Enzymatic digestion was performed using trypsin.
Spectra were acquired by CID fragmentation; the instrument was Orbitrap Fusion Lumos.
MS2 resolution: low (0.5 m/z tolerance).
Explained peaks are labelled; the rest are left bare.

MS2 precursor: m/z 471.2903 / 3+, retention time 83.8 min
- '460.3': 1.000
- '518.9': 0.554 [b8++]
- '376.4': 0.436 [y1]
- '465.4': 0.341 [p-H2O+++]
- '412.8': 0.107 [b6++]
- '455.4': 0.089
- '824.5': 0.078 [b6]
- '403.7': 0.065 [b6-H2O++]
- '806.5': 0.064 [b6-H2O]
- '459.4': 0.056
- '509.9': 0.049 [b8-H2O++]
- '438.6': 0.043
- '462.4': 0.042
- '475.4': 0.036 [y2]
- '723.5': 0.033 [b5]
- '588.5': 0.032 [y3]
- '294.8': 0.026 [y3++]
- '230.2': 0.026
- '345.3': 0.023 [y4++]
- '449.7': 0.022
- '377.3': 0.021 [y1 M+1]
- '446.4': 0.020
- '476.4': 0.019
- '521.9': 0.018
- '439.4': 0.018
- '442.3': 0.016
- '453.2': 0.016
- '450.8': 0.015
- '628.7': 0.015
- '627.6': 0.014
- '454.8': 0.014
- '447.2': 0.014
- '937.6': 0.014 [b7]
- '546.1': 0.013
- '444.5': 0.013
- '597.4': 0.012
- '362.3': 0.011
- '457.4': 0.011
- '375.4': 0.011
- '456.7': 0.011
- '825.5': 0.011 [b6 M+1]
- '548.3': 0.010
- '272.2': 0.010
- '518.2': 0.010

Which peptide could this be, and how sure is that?
(+229.16)-YTSAATLVK(+229.16)
Confidence in the match: 99%

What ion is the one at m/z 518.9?
Ion b8++ is the peak at m/z 518.9: the first 8 residues (YTSAATLV), charge 2+.

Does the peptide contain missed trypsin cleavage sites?
None present.

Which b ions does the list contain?
b5, b6, b7 and b8.